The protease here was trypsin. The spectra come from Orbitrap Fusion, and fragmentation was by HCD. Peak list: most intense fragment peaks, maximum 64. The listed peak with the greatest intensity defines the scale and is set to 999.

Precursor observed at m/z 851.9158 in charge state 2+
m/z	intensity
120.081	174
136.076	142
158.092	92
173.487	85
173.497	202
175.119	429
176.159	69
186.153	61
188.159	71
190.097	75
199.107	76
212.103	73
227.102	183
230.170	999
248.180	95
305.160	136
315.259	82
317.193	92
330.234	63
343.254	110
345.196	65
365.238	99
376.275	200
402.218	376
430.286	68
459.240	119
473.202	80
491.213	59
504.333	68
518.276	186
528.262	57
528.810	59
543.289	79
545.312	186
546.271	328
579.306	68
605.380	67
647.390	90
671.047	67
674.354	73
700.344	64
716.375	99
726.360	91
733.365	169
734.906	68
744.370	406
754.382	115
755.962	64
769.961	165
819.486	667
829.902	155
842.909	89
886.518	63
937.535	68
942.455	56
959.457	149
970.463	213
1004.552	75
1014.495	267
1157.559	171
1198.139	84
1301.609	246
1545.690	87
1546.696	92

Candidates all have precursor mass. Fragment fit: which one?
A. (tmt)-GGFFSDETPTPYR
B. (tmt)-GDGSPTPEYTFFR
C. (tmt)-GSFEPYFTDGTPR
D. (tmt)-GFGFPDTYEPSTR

The answer is B. Matched b and y ions: 1 for A, 10 for B, 1 for C and 1 for D.

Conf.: secure
Explained peaks:
175.119  y1
733.365  y5
959.457  y7
1157.559  y9
1301.609  y11
402.218  b2
459.240  b3
546.271  b4
744.370  b6
970.463  b8
158.092  y1-NH3
305.160  y2-NH3
528.262  b4-H2O
726.360  b6-H2O
518.276  a4
716.375  a6
842.909  parent-H2O++
491.213  internal TPEY
120.081  F immonium
136.076  Y immonium
230.170  tag ion